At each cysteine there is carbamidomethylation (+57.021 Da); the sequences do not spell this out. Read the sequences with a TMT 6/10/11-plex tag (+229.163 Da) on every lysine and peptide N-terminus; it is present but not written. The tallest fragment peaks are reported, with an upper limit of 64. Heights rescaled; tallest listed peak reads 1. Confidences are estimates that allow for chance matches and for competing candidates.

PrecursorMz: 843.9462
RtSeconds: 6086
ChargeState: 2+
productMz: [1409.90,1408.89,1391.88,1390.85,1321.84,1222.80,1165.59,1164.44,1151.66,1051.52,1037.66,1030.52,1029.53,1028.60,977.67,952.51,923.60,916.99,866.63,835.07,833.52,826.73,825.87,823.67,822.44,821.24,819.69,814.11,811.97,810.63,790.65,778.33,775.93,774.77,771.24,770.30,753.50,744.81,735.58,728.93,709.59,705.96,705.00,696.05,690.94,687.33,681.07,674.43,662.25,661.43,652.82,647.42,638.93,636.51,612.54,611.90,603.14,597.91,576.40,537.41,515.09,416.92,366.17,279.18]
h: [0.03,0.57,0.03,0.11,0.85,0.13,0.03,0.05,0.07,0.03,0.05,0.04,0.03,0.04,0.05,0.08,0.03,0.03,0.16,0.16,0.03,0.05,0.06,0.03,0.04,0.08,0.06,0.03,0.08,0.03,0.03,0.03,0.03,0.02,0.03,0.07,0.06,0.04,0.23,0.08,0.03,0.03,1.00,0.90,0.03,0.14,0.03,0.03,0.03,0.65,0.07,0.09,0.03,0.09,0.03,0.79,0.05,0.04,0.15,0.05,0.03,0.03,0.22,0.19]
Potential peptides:
* LGHVVMGNNAVSPY | 99%
Mods: only the fixed ones
Formula: C72[13C]4H120N19[15N]O21S
Explained intensity: 78%
Bonds covered: 10 of 13
Observed mass: 1685.878 Da
Specificity: one end was not made by the enzyme
Order not fixed by the main ion series: L1-H3, P13-Y14
Peaks accounted for: b12^2+ at 705.00, b12-H2O^2+ at 696.05, b11 at 1321.84, b10^2+ at 611.90, b11^2+ at 661.43, b12 at 1408.89, b5 at 735.58, y3 at 366.17, y2 at 279.18, b6 at 866.63, prec-H2O^2+ at 835.07, b9^2+ at 576.40, b10 at 1222.80, b12-H2O at 1390.85, b4 at 636.51, y9 at 952.51, b9 at 1151.66, b8 at 1037.66, b3 at 537.41, b7 at 923.60, y10 at 1051.52, b12 isotope at 1409.90

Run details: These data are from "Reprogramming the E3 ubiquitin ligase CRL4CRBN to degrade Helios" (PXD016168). Origin (species): Homo sapiens. Sample details: run type: fraction series; strain: Jurkat; material: cells; health: T-cell acute lymphoblastic leukemia cell line; time: 4 hours; tmt channels: vehicle (DMSO) x3, ALV1 1 µM, ALV2 1 µM; fraction: 18. Protein cleavage by trypsin. Setup: Orbitrap Fusion Lumos, CID. Fragments were measured at unit resolution, so match them within 0.5 m/z.